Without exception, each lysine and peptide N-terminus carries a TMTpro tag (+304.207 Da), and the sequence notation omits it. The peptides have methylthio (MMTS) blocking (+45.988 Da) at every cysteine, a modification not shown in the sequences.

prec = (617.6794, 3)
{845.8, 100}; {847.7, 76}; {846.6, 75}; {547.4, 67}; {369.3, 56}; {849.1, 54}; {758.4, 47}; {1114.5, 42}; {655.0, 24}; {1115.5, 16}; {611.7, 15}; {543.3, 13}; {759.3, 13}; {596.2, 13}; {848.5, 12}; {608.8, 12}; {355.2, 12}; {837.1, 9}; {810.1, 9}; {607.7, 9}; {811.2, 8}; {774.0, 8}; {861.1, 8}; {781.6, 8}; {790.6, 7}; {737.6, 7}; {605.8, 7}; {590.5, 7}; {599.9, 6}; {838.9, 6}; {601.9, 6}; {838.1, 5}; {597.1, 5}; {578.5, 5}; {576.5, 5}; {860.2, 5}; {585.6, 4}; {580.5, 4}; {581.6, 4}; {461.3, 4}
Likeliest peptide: KPSGDSQPSSPR
P(correct): 99%
PTMs: only the fixed ones
Elemental formula: C66[13C]14H133N19[15N]4O26
Precursor error: +1.1 ppm
Intensity explained: 41%
Bond coverage: 6 of 11
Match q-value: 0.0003
Source protein: Rho GTPase-activating protein 39 (ARHGAP39, Q9C0H5)
Neutral mass: 1850.016 Da
Residues the ladder does not order: P2-S3, G4-D5, S6-Q7, P8-S10
Assigned peaks:
{845.8, 100} ?; {847.7, 76} ?; {846.6, 75} ?; {547.4, 67} b5^2+; {369.3, 56} b1^2+; {849.1, 54} ?; {758.4, 47} y7; {1114.5, 42} y11; {655.0, 24} b7^2+; {1115.5, 16} y11 13C; {611.7, 15} p-H2O^3+; {543.3, 13} y5; {759.3, 13} y7 13C; {596.2, 13} ?; {848.5, 12} ?; {608.8, 12} ?; {355.2, 12} ?; {837.1, 9} ?; {810.1, 9} ?; {607.7, 9} ?; {811.2, 8} ?; {774.0, 8} ?; {861.1, 8} ?; {781.6, 8} b10-H2O^2+; {790.6, 7} b10^2+; {737.6, 7} b1; {605.8, 7} ?; {590.5, 7} ?; {599.9, 6} ?; {838.9, 6} b11^2+; {601.9, 6} ?; {838.1, 5} ?; {597.1, 5} ?; {578.5, 5} ?; {576.5, 5} ?; {860.2, 5} ?; {585.6, 4} ?; {580.5, 4} ?; {581.6, 4} ?; {461.3, 4} b3^2+

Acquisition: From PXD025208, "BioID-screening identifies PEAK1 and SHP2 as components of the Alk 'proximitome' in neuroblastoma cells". Sample organism: Homo sapiens. Experimental condition: strain: neuroblastoma cell line expressing inducible ALK-BirA*; material: cells; extract: streptavidin pull-down of biotinylated proteins. Enzyme: trypsin. MS/MS on Orbitrap Fusion Lumos, fragmentation by CID. Low-resolution MS/MS; allow 0.5 m/z on fragment masses.